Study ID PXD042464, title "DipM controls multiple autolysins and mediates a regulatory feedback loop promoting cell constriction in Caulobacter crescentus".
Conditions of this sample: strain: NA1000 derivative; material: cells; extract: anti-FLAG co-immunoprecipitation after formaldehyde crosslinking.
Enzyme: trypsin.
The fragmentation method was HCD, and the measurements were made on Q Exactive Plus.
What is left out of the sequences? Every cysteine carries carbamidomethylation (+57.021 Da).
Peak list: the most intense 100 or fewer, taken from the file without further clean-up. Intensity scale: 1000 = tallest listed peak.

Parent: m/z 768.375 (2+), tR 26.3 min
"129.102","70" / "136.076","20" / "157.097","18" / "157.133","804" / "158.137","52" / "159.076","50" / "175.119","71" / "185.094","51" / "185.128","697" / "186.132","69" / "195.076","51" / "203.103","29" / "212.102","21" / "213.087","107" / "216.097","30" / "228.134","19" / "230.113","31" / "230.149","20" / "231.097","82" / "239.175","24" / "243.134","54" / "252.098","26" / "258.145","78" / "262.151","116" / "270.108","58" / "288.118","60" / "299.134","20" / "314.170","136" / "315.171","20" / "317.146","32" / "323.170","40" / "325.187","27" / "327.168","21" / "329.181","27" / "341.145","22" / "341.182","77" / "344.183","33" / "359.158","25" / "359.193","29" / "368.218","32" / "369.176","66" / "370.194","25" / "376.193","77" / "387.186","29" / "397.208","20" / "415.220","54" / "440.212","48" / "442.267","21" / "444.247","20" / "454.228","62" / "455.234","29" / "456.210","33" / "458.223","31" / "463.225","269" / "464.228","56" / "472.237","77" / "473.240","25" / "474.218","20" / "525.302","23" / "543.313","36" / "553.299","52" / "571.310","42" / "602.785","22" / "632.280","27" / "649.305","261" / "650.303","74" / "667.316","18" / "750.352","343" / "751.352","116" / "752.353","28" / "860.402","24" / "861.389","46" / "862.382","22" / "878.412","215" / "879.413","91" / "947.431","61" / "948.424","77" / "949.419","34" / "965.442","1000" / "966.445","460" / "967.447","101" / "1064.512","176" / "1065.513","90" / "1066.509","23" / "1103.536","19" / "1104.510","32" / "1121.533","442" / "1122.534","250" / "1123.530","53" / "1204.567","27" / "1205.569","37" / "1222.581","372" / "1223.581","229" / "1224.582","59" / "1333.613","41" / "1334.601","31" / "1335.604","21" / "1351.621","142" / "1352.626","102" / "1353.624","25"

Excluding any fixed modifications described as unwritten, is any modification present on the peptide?
None.

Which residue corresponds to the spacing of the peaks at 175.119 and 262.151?
The spacing of 87.032 matches serine (S), whose residue mass is 87.032.

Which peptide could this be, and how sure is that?
1. ALETGVSQTWSNSR 99%

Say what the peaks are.
129.102 -> GV-CO internal, 157.097 -> GV internal, 157.133 -> a2, 158.137 -> a2 M+1, 159.076 -> TG internal, 175.119 -> y1, 185.128 -> b2, 186.132 -> b2 M+1, 203.103 -> ET-CO internal, 212.102 -> QT-H2O internal, 213.087 -> ET-H2O internal, 216.097 -> SQ internal, 230.113 -> QT internal, 231.097 -> ET internal, 243.134 -> LE internal, 258.145 -> TGV internal, 262.151 -> y2, 270.108 -> ETG-H2O internal, 288.118 -> ETG internal, 299.134 -> SQT-H2O internal, 314.170 -> b3, 315.171 -> b3 M+1, 317.146 -> SQT internal, 344.183 -> LET internal, 376.193 -> y3, 387.186 -> ETGV internal, 397.208 -> b4-H2O, 415.220 -> b4, 444.247 -> a5, 454.228 -> b5-H2O, 455.234 -> b5-H2O M+1, 463.225 -> y4, 464.228 -> y4 M+1, 472.237 -> b5, 473.240 -> b5 M+1, 474.218 -> y8-H2O²⁺, 543.313 -> a6, 553.299 -> b6-H2O, 571.310 -> b6, 602.785 -> y11-H2O²⁺, 632.280 -> y5-NH3, 649.305 -> y5, 650.303 -> y5 M+1, 667.316 -> y12-H2O²⁺, 750.352 -> y6, 751.352 -> y6 M+1, 752.353 -> y6 M+2, 860.402 -> y7-H2O, 861.389 -> y7-NH3, 878.412 -> y7, 879.413 -> y7 M+1, 947.431 -> y8-H2O, 948.424 -> y8-NH3, 949.419 -> y8-NH3 M+1, 965.442 -> y8, 966.445 -> y8 M+1, 967.447 -> y8 M+2, 1064.512 -> y9, 1065.513 -> y9 M+1, 1066.509 -> y9 M+2, 1104.510 -> y10-NH3, 1121.533 -> y10, 1122.534 -> y10 M+1, 1123.530 -> y10 M+2, 1204.567 -> y11-H2O, 1205.569 -> y11-H2O M+1, 1222.581 -> y11, 1223.581 -> y11 M+1, 1224.582 -> y11 M+2, 1333.613 -> y12-H2O, 1351.621 -> y12, 1352.626 -> y12 M+1, 1353.624 -> y12 M+2